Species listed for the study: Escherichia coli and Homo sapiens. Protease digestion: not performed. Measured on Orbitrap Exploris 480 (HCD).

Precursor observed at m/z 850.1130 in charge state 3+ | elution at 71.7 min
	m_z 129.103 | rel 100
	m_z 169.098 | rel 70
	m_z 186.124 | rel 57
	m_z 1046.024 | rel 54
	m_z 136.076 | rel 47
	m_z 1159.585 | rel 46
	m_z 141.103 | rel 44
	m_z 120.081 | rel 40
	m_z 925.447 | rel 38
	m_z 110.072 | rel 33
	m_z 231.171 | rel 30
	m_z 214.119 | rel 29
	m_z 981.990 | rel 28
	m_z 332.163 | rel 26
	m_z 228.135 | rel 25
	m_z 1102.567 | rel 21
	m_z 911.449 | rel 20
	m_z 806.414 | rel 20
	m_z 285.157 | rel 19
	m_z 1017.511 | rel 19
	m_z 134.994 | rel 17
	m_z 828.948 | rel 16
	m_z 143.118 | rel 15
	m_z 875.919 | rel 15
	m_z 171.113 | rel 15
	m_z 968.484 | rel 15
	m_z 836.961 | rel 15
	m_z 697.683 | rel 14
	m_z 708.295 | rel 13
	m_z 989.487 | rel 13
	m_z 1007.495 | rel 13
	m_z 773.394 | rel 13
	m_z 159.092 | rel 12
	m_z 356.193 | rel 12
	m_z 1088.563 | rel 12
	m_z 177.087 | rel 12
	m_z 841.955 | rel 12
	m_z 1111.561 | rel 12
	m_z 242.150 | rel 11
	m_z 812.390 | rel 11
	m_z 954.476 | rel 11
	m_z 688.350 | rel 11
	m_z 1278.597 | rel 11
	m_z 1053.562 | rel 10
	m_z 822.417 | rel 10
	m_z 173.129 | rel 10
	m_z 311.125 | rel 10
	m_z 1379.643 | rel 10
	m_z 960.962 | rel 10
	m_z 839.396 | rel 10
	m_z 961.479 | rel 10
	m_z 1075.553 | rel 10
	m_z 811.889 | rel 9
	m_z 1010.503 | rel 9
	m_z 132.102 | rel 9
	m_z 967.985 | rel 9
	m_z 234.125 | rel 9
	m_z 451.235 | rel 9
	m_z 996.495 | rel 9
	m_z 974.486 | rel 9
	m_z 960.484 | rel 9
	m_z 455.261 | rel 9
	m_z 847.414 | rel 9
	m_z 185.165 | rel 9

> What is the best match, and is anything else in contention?
PAYFNDSQRQATKDAGVIAGLNVL
How sure: 0.99
Lower-ranked matches: nothing close

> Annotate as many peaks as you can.
- 120.081: Imm-F
- 132.102: y1
- 136.076: Imm-Y
- 141.103: a2
- 143.118: int. GL-CO
- 169.098: b2
- 171.113: int. GL
- 186.124: int. NV-CO
- 214.119: int. NV
- 228.135: int. LN
- 231.171: y2
- 242.150: int. IAG
- 285.157: int. GLN
- 332.163: b3
- 356.193: int. AGLN
- 708.295: b6
- 811.889: b14²⁺
- 812.390: b14²⁺+i
- 847.414: b15²⁺
- 875.919: b16²⁺
- 925.447: b17²⁺
- 981.990: b18²⁺
- 1017.511: b19²⁺
- 1046.024: b20²⁺
- 1102.567: b21²⁺
- 1159.585: b22²⁺
- 1278.597: b11
- 1379.643: b12

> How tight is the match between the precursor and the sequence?
The calculated m/z is 850.1100, so the error is +3.5 ppm.

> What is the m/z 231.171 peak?
Identity of m/z 231.171: y2 - the last 2 residues (VL), charge 1+.

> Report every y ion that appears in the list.
y1 and y2.

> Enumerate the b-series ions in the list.
b2, b3, b6, b11, b12, b14, b15, b16, b17, b18, b19, b20, b21 and b22.